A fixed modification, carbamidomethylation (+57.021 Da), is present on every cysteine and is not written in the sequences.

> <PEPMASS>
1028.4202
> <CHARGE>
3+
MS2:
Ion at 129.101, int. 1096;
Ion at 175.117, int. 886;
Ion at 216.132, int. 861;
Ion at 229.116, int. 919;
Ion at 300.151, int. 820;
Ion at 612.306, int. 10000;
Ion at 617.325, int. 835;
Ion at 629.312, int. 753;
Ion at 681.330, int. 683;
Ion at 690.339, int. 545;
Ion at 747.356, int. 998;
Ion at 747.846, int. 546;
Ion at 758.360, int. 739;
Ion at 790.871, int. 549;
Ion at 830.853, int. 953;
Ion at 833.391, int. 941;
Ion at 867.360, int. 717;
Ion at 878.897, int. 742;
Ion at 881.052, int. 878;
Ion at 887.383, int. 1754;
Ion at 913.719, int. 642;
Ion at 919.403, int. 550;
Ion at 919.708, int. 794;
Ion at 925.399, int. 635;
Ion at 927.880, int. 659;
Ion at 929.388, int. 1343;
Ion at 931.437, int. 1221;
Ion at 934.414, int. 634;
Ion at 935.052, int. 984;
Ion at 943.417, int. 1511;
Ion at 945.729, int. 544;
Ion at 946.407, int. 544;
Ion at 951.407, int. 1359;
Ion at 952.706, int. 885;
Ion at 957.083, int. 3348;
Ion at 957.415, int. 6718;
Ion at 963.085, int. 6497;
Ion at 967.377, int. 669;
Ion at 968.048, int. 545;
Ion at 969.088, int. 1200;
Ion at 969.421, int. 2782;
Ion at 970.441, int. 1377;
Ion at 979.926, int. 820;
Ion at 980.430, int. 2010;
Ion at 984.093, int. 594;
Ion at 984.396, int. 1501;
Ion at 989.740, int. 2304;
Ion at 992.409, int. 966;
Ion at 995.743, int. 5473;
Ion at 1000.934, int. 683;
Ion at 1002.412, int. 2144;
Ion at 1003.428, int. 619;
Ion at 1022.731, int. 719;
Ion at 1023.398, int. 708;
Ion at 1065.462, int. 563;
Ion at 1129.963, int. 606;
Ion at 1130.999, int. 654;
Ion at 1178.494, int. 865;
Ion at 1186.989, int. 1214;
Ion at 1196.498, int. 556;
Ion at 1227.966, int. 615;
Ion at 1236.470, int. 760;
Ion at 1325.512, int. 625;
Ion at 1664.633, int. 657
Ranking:
  IDASKNEEDEGHS[+79.9663]NSS[+79.9663]PRHSEAATAQR (confidence 85%)
  IDASKNEEDEGHSNS[+79.9663]S[+79.9663]PRHSEAATAQR (confidence 5%)
  IDASKNEEDEGHS[+79.9663]NS[+79.9663]SPRHSEAATAQR (confidence 5%)
The site of the modification is ambiguous.
Theoretical neutral mass: 3082.2415 Da
Precursor error: -0.9 ppm
Measured neutral mass: 3082.239 Da
Assigned peaks for the leading candidate: 175.117 is y(1), 229.116 is b(2), 300.151 is b(3), 612.306 is y(11)^2+, 617.325 is y(6), 629.312 is b(6), 690.339 is y(13)-H3PO4^2+, 747.356 is y(14)-H3PO4^2+, 747.846 is y(14)-H3PO4^2+ isotope, 758.360 is b(7), 830.853 is y(15)-H3PO4^2+, 833.391 is y(8), 887.383 is b(8), 927.880 is y(17)-H3PO4^2+, 970.441 is y(9), 984.396 is b(9)-H2O, 992.409 is y(18)-H3PO4^2+, 995.743 is precursor-H3PO4^3+, 1002.412 is b(9), 1003.428 is b(9) isotope, 1022.731 is precursor-NH3^3+, 1227.966 is y(21)^2+, 1325.512 is b(12)

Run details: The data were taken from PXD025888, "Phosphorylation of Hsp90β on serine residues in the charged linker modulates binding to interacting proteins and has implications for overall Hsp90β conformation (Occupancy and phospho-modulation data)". The sample is from Homo sapiens. Analysis was carried out on Orbitrap Fusion.